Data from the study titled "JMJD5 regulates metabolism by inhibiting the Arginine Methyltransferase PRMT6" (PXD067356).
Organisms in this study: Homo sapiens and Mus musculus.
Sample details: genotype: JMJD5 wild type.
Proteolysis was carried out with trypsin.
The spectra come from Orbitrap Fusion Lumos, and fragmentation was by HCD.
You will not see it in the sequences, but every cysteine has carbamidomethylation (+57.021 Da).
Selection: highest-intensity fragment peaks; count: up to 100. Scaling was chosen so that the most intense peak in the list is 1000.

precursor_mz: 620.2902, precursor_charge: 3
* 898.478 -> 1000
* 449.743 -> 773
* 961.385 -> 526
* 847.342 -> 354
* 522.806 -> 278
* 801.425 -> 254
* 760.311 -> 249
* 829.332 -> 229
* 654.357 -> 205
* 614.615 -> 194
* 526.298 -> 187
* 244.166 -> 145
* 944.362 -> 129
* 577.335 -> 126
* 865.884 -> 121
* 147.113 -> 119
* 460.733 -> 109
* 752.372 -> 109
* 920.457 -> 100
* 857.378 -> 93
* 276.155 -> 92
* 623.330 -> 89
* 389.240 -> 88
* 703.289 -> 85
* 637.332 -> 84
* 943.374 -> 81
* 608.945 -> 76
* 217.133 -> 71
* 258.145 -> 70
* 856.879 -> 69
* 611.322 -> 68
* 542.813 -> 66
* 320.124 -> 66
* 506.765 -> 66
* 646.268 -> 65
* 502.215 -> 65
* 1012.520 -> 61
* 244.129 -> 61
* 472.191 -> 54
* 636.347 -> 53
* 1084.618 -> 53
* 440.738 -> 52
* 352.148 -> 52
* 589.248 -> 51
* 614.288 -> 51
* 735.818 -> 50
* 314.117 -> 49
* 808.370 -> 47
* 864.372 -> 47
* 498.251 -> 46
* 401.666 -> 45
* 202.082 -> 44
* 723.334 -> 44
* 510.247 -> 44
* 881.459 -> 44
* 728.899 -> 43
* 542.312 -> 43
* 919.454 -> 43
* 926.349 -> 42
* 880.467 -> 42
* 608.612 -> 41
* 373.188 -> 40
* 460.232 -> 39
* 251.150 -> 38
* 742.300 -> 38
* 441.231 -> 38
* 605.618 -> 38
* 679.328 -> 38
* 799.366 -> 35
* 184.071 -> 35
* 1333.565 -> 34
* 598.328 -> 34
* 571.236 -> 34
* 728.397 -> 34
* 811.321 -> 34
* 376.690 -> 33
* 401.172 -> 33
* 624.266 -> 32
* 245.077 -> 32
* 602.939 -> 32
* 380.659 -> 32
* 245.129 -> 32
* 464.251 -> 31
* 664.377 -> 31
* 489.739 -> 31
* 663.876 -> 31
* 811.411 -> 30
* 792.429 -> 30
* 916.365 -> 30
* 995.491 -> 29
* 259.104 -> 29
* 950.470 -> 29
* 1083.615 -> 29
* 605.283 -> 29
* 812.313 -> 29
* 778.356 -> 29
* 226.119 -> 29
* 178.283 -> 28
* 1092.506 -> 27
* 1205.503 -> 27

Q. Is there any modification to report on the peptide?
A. No, nothing to report.

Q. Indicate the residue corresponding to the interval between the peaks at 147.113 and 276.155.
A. They sit 129.042 apart, and that matches glutamate (E) (residue mass 129.043).

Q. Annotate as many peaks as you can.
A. 147.11 y1 +K; 276.16 y2 +E; 389.24 y3 +L; 526.30 y4 +H; 654.36 y5 +Q; 801.43 y6 +F; 898.48 y7 +P; 449.74 y7²⁺; 1012.52 y8 +N; 506.77 y8²⁺; 679.33 y13²⁺; 808.37 y15²⁺ +EE; 865.88 y16²⁺ +D; 244.13 b2 +KD; 502.22 b4 +EE; 589.25 b5 +S; 646.27 b6 +G; 703.29 b7 +G; 352.15 b7²⁺; 760.31 b8 +G; 380.66 b8²⁺; 847.34 b9 +S; 961.39 b10 +N; 1205.50 b12 +PF; 1333.57 b13 +Q; 735.82 b14²⁺ +H; 856.88 b16²⁺ +LE; 258.15 y2-H2O; 636.35 y5-H2O; 637.33 y5-NH3; 880.47 y7-H2O; 881.46 y7-NH3; 440.74 y7-H2O²⁺; 441.23 y7-NH3²⁺; 995.49 y8-NH3; 498.25 y8-NH3²⁺; 799.37 y15-H2O²⁺; 857.38 y16-NH3²⁺; 226.12 b2-H2O; 571.24 b5-H2O; 742.30 b8-H2O; 829.33 b9-H2O; 943.37 b10-H2O; 944.36 b10-NH3; 472.19 b10-H2O²⁺; 614.29 precursor-H2O³⁺; 614.62 precursor-NH3³⁺; 184.07 internal-SN-H2O; 202.08 internal-SN; 217.13 internal-PF-CO; 245.08 internal-DE; 245.13 internal-PF; 251.15 internal-HL; 259.10 internal-GSN; 373.19 internal-PFQ; 510.25 internal-PFQH; 623.33 internal-PFQHL; 752.37 internal-PFQHLE

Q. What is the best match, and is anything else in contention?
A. KDEESGGGSNPFQHLEK
Estimated confidence: 0.99